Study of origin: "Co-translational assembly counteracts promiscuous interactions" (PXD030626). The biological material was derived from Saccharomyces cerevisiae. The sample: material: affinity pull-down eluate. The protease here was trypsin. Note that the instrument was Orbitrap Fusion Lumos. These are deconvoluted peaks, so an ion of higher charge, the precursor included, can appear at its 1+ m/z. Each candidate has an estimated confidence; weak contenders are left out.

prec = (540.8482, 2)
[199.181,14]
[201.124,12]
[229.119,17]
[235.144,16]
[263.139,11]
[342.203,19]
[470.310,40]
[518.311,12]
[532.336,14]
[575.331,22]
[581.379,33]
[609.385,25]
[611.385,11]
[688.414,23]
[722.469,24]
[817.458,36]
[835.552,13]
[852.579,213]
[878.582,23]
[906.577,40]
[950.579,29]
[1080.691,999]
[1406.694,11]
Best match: LDLLRPVVR (confidence 0.99)
Modified residues: none
Theoretical neutral mass: 1079.6815 Da
Precursor mass error: +0.3 ppm
Matched intensity: 89%
Bond coverage: 4 of 8
Termini: one end was not made by the enzyme
Residues the ladder does not order: L1-D2, L4-R5, P6-V8
Peaks accounted for:
a2: 201.124
b2: 229.119
b3: 342.203
y4: 470.310
p-NH3++: 532.336
y5-NH3: 609.385
b5: 611.385
y6-NH3: 722.469
y7-NH3: 835.552
y7: 852.579
a8: 878.582
b8: 906.577
y8-NH3: 950.579
p: 1080.691